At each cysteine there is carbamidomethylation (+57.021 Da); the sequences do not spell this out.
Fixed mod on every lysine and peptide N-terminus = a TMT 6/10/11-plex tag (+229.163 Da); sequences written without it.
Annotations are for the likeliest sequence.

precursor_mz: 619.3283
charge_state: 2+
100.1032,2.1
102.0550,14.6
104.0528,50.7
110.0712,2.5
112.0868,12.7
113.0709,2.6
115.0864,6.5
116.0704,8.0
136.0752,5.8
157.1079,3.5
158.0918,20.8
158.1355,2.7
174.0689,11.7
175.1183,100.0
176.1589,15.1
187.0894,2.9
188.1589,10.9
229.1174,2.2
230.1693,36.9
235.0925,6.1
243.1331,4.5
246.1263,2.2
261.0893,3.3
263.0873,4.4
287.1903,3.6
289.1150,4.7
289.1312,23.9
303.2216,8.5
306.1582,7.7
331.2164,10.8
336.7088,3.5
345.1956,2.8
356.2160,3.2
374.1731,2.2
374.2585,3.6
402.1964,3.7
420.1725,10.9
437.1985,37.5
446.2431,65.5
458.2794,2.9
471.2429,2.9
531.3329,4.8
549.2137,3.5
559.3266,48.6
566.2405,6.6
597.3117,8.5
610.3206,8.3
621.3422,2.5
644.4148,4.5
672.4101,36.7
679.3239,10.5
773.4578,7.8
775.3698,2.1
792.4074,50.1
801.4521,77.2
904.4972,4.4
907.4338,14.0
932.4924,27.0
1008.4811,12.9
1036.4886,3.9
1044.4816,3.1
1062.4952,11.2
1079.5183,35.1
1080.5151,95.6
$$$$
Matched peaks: 102.0550 is imm E; 104.0528 is imm M; 112.0868 is imm R-NH3; 157.1079 is y1-H2O; 158.0918 is y1-NH3; 175.1183 is y1; 229.1174 is int DI; 230.1693 is tag ion; 235.0925 is int MM-CO; 243.1331 is int IE; 261.0893 is int EM; 263.0873 is int MM; 289.1312 is y2-NH3; 303.2216 is a1; 306.1582 is y2; 331.2164 is b1; 356.2160 is int IIE; 374.1731 is int IEM; 420.1725 is y3-NH3; 437.1985 is y3; 446.2431 is b2; 471.2429 is int DIIE; 531.3329 is a3; 549.2137 is y4-NH3; 559.3266 is b3; 566.2405 is y4; 610.3206 is precursor-H2O^2+; 644.4148 is a4; 672.4101 is b4; 679.3239 is y5; 773.4578 is a5; 792.4074 is y6; 801.4521 is b5; 904.4972 is a6; 907.4338 is y7; 932.4924 is b6
Match: TDIIEMMR - 0.99
Modified residues: only the fixed ones; Theoretical neutral mass: 1236.6409 Da; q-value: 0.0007; Taxon: Nematostella vectensis; Order not fixed by the main ion series: none

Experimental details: organism=Nematostella vectensis. Recorded for this sample: material: decellularized mesoglea (extracellular matrix). Peptides were generated by digestion with trypsin. Spectra from Q Exactive.